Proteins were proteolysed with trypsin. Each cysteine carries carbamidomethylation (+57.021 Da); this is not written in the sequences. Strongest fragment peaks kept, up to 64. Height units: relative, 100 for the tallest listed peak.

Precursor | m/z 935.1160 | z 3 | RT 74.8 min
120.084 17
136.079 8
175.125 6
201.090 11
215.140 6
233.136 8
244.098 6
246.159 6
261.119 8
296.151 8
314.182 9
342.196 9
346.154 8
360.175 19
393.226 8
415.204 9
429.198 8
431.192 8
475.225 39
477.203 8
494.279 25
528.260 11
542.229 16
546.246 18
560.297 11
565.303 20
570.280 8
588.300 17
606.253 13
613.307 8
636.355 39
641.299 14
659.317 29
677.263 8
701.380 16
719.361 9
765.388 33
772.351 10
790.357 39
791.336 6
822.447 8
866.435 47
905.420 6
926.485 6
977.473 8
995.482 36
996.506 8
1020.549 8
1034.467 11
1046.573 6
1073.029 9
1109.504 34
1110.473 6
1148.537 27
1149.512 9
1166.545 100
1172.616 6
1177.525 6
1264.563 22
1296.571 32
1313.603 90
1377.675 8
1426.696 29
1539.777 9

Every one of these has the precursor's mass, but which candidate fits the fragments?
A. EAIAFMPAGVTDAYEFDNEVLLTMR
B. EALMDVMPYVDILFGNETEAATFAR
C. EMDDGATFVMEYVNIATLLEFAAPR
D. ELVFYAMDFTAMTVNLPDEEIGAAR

(B)

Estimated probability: 99%
Assignments: 120.084 = immonium F; 201.090 = b2; 246.159 = y2; 393.226 = y3; 494.279 = y4; 542.229 = b5-H2O; 565.303 = y5; 588.300 = internal PYVDI; 636.355 = y6; 641.299 = b6-H2O; 659.317 = b6; 765.388 = y7; 772.351 = b7-H2O; 790.357 = b7; 866.435 = y8; 977.473 = y9-H2O; 995.482 = y9; 1073.029 = y19++; 1109.504 = y10; 1148.537 = y11-H2O; 1149.512 = b10; 1166.545 = y11; 1264.563 = b11; 1296.571 = y12-NH3; 1313.603 = y12; 1426.696 = y13; 1539.777 = y14